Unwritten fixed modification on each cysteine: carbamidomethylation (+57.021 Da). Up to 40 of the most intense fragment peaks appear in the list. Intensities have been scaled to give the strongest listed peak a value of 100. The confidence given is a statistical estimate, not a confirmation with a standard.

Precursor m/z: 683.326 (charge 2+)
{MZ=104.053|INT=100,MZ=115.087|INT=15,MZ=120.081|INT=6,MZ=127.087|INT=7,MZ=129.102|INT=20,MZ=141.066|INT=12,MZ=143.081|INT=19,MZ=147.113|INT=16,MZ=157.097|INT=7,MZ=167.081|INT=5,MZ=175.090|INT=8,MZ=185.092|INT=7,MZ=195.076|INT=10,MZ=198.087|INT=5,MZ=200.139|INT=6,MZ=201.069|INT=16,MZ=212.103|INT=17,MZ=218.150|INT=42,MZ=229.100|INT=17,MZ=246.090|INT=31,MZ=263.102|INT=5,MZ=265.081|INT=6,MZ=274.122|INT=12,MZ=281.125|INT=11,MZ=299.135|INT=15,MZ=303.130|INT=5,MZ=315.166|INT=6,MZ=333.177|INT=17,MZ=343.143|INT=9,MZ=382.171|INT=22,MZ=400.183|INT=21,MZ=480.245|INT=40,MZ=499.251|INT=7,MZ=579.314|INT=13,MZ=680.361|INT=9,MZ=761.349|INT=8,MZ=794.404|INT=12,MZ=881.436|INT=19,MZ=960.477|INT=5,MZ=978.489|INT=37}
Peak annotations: 147.11: y_1 | 218.15: y_2 | 333.18: y_3 | 480.25: y_4 | 579.31: y_5 | 680.36: y_6 | 794.40: y_7 | 881.44: y_8 | 978.49: y_9 | 143.08: b_2 | 274.12: b_3 | 129.10: y_1-H2O | 200.14: y_2-H2O | 315.17: y_3-H2O | 960.48: y_9-H2O | 115.09: a_2 | 157.10: PS-CO internal | 167.08: PS-H2O internal | 185.09: PS internal | 212.10: NP internal | 246.09: MN internal | 263.10: FD internal | 281.13: NPS-H2O internal | 299.14: NPS internal | 303.13: SNT internal | 343.14: MNP internal | 400.18: PSNT internal | 499.25: PSNTV internal | 104.05: immonium M | 120.08: immonium F
Candidate: AAMNPSNTVFDAK
Posterior probability: 0.99
Monoisotopic mass: 1364.6395 Da
Share of listed intensity explained: 83%
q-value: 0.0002
Species: Saccharomyces cerevisiae
Peptide ends: one end was not made by the enzyme
Order not fixed by the main ion series: none

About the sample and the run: Derived from Saccharomyces cerevisiae. Baker's yeast strains (wild type, RPN4 deletion, and reduced-proteasome PRE1 promoter mutant) were exposed briefly to ethanol. The proteomes were compared to see how the ubiquitin-proteasome system and Rpn4 shape the ethanol stress response. Conditions of this sample: medium: YPD. The protein sample was treated with trypsin for digestion. The spectra were recorded on Q Exactive HF.